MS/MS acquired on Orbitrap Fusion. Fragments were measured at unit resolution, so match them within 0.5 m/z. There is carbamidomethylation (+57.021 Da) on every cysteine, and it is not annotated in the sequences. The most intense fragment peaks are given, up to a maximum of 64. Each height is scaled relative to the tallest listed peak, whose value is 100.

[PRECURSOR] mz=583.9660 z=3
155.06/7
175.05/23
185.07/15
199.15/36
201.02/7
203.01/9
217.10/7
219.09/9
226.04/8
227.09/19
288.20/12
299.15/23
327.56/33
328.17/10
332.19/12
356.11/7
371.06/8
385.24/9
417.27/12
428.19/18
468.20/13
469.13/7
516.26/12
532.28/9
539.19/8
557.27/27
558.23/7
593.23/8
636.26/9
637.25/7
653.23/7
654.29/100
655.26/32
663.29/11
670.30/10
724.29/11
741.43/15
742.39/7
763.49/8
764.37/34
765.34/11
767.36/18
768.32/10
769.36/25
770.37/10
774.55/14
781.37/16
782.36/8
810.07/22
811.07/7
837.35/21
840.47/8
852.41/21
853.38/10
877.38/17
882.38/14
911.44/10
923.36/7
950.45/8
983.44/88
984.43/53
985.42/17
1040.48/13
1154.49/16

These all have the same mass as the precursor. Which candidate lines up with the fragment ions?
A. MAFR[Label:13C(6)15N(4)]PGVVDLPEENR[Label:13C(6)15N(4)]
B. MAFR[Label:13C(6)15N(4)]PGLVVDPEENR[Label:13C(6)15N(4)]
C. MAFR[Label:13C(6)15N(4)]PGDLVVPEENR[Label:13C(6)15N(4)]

The answer is A. Matched b and y ions stand at 16 for A, 14 for B and 12 for C.

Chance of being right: 0.99
Fragment annotation:
y(1): 185.07
y(2): 299.15
y(3): 428.19
y(4): 557.27
y(5): 654.29
y(5)^2: 327.56
y(6): 767.36
y(7): 882.38
y(14)^2: 810.07
b(2): 203.01
b(4): 516.26
b(6): 670.30
b(7): 769.36
b(7)^2: 385.24
b(9): 983.44
y(4)-H2O: 539.19
y(5)-H2O: 636.26
b(3)-H2O: 332.19
a(2): 175.05
a(8): 840.47
y(13)^2 or b(14)-H2O^2: 774.55
y(4) 13C: 558.23
y(5) 13C: 655.26
y(6) 13C: 768.32
b(7) 13C: 770.37
b(9) 13C: 984.43